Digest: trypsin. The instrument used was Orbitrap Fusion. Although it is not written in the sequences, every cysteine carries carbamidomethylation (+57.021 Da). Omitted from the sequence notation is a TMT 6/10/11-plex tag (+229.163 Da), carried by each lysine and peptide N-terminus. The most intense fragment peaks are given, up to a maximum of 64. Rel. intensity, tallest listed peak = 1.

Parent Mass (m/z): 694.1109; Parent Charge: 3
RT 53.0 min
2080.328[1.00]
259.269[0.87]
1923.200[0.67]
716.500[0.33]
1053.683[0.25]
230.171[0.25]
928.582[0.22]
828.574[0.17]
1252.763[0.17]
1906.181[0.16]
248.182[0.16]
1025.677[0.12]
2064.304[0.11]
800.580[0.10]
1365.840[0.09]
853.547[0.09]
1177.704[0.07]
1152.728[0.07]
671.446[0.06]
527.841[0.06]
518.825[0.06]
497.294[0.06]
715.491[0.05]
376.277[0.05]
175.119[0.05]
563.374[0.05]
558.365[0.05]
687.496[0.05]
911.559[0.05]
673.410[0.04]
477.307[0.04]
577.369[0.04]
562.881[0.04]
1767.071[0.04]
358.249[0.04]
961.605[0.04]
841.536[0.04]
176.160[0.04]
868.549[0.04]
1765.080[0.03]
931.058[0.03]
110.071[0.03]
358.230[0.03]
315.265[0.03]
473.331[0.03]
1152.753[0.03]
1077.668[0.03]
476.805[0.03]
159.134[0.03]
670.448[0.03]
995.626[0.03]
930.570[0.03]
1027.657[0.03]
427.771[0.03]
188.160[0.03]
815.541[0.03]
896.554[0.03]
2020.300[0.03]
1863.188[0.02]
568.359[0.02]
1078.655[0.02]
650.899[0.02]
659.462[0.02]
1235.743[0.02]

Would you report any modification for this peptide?
No, none.

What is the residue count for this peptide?
Length: 12 residues.

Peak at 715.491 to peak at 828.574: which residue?
The spacing of 113.083 matches leucine or isoleucine (L/I), whose residue mass is 113.084.

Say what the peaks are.
175.119 -> y1 | 716.500 -> y4 | 928.582 -> y6 | 1027.657 -> y7 | 1252.763 -> y9 | 1365.840 -> y10 | 358.230 -> b1 | 715.491 -> b2 | 358.249 -> b2^2+ | 828.574 -> b3 | 1053.683 -> b5 | 1152.753 -> b6 | 911.559 -> y6-17 | 1235.743 -> y9-17 | 853.547 -> y11-17^2+ | 687.496 -> a2 | 800.580 -> a3 | 2080.328 -> precursor | 230.171 -> intact tag

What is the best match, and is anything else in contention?
QKLPQVPDALKR (prob. 99%)

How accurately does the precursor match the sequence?
A theoretical m/z of 694.1118 puts the error at -1.3 ppm.

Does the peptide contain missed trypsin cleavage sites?
Total missed: 2 (after K2 and K11).

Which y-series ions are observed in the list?
y1, y4, y6, y7, y9 and y10.

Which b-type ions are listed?
b1, b2, b3, b5 and b6.